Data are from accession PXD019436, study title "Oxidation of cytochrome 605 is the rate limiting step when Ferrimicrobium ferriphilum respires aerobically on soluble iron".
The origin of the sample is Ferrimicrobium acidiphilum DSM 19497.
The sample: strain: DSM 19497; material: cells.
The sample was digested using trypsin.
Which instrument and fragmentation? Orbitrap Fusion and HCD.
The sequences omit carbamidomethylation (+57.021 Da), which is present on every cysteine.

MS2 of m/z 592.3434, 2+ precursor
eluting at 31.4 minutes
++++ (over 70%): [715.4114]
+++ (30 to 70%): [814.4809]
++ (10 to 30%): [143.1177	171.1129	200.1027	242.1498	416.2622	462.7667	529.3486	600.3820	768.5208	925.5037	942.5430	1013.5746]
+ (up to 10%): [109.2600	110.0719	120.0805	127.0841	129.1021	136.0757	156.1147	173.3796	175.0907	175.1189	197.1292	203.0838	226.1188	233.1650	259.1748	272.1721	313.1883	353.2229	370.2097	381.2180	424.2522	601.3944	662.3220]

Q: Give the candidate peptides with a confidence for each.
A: GLAQVN(+0.98)ALGLAR, probability 0.99

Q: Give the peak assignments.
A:
175.1189 y1
416.2622 y4
529.3486 y5
600.3820 y6
715.4114 y7
814.4809 y8
942.5430 y9
1013.5746 y10
171.1129 b2
242.1498 b3
370.2097 b4
925.5037 y9-NH3
143.1177 a2
200.1027 internal AQ
313.1883 internal LAQ